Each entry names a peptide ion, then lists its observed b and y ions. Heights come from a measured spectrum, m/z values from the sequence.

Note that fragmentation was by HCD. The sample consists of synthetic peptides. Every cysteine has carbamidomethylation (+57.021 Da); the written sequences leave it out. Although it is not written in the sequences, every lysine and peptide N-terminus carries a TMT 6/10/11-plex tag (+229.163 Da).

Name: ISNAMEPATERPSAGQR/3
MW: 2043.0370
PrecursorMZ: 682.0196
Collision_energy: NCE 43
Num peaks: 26
175.1190 589 y1
303.1775 30 y2
343.2543 350 b1
360.1990 70 y3
386.2146 180 y7++
430.2863 190 b2
431.2361 80 y4
450.7359 20 y8++
501.2598 40 y9++
518.2681 80 y5
536.7783 20 y10++
544.3292 639 b3
585.3047 629 y11++
615.3663 999 b4
649.8260 20 y12++
715.3463 50 y13++
746.4068 380 b5
750.8648 40 y14++
771.4220 30 y7
807.8863 30 y15++
851.4023 170 y16++
871.4407 30 b15++
875.4494 370 b6
935.4700 50 b16++
1043.5393 20 b8
1169.6022 50 y11

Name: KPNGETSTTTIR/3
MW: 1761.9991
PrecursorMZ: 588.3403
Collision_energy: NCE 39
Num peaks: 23
175.1190 999 y1
288.2030 100 y2
294.2177 869 b1++
342.7441 40 b2++
389.2507 70 y3
399.7655 190 b3++
428.2763 120 b4++
490.2984 90 y4
492.7976 390 b5++
543.3214 230 b6++
586.8374 260 b7++
587.4281 340 b1
591.3461 100 y5
637.3613 250 b8++
678.3781 170 y6
687.8851 190 b9++
738.4089 140 b10++
779.4258 250 y7
794.9510 110 b11++
908.4683 50 y8
965.4898 120 y9
1079.5327 90 y10
1176.5854 659 y11

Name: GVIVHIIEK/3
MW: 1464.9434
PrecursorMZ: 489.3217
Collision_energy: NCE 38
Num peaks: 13
287.1917 20 b1
368.2394 390 b5++
376.2757 230 y1
386.2601 180 b2
424.7814 40 b6++
434.7763 30 y5++
499.3441 519 b3
505.3183 370 y2
598.4125 999 b4
618.4024 609 y3
731.4865 190 y4
735.4715 80 b5
868.5453 20 y5

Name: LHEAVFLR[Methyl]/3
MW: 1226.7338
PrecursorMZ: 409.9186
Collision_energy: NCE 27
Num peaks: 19
189.1346 160 y1
225.1472 20 y3++
240.6602 529 b2++
274.6814 40 y4++
302.2187 180 y2
305.1815 999 b3++
340.7001 839 b4++
343.2543 330 b1
390.2343 100 b5++
443.2507 40 y7++
449.2871 749 y3
463.7685 10 b6++
480.3132 659 b2
548.3555 599 y4
609.3558 110 b3
619.3926 609 y5
680.3929 120 b4
748.4352 190 y6
779.4613 20 b5

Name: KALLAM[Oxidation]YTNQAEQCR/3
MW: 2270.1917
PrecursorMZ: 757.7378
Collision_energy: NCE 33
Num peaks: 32
175.1190 190 y1
294.2177 60 b1++
329.7362 230 b2++
335.1496 70 y2
386.2783 749 b3++
442.8203 769 b4++
463.2082 210 y3
478.3389 999 b5++
551.8566 440 b6++
585.2538 20 y9++
592.2508 140 y4
633.3882 160 b7++
658.4652 50 b2
663.2879 270 y5
683.9120 110 b8++
740.9335 70 b9++
771.5493 130 b3
791.3464 170 y6
804.9628 70 b10++
840.4814 30 b11++
884.6334 130 b4
905.0027 30 b12++
905.3894 340 y7
955.6705 130 b5
1006.4371 290 y8
1049.0472 20 b14++
1102.7058 30 b6
1169.5004 190 y9
1265.7692 10 b7
1316.5358 20 y10
1387.5729 20 y11
1500.6570 20 y12

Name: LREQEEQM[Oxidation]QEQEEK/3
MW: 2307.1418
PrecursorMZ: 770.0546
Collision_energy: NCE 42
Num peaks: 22
250.1813 120 b2++
314.7026 70 b3++
343.2543 130 b1
376.2757 999 y1
378.7319 100 b4++
443.2532 290 b5++
499.3554 90 b2
505.3183 809 y2
507.7745 719 b6++
571.8038 989 b7++
628.3979 130 b3
634.3609 739 y3
645.3215 80 b8++
709.3508 60 b9++
756.4565 70 b4
762.4195 430 y4
773.8721 30 b10++
885.4991 180 b5
891.4621 310 y5
1014.5417 320 b6
1019.5207 90 y6
1142.6003 170 b7